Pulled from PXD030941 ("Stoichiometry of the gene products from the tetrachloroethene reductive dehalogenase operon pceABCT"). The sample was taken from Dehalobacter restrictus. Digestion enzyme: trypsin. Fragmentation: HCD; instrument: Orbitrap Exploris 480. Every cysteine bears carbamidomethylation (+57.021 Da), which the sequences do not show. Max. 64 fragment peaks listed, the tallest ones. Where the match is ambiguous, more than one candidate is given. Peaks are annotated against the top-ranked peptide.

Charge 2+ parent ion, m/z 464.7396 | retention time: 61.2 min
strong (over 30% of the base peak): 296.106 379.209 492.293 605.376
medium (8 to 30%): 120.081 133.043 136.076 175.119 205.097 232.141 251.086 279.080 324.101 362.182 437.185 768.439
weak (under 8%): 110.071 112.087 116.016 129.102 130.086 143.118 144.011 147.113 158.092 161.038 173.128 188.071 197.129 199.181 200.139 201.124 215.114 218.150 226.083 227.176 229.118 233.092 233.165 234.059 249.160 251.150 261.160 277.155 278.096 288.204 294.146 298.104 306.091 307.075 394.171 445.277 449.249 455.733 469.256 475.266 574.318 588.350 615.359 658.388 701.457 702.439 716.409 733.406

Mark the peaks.
175.119 y1
232.141 y2
379.209 y3
492.293 y4
605.376 y5
768.439 y6
324.101 b2
437.185 b3
158.092 y1-NH3
215.114 y2-NH3
362.182 y3-NH3
475.266 y4-NH3
588.350 y5-NH3
306.091 b2-H2O
133.043 a1
296.106 a2
455.733 prec-H2O^2
199.181 internal-LL-CO
205.097 internal-FG
227.176 internal-LL
233.165 internal-LF-CO
249.160 internal-YL-CO
261.160 internal-LF
277.155 internal-YL
112.087 imm. R-NH3
120.081 imm. F
136.076 imm. Y

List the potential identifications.
CYLLFGR, very high

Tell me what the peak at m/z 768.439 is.
Peak m/z 768.439 -> y6: the last 6 residues (YLLFGR), charge 1+.